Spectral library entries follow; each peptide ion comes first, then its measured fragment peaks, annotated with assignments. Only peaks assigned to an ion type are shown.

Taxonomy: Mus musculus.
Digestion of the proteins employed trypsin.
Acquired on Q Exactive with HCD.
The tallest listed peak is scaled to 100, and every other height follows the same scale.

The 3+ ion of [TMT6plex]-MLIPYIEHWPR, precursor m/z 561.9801
102.055 3 immonium E
110.072 37 immonium H
112.087 3 immonium R-17
136.076 6 immonium Y
158.093 2 y1-17
159.092 6 immonium W
175.119 20 y1
230.170 21 cleaved tag
233.128 14 int PY-28
249.098 9 int EH-18
255.145 7 y2-17
261.124 9 int PY
267.109 11 int EH
272.172 27 y2
296.151 8 int HW-28
298.159 6 y4^2
324.145 14 int HW
333.216 10 a1
361.211 49 b1
374.207 2 int IPY
380.193 7 int IEH
435.177 2 int EHW-18
441.225 7 y3-17
446.300 13 a2
453.188 10 int EHW
458.251 20 y3
474.295 95 b2
559.384 9 a3
566.273 2 int IEHW
587.379 100 b3
595.310 31 y4
640.309 3 int PYIEH
684.429 3 b4
706.344 4 y5-18
724.353 26 y5
819.500 7 a5
826.388 2 int PYIEHW
837.437 19 y6
847.495 16 b5
1000.500 11 y7
1089.619 2 b7
1097.553 12 y8
Match probability: 99%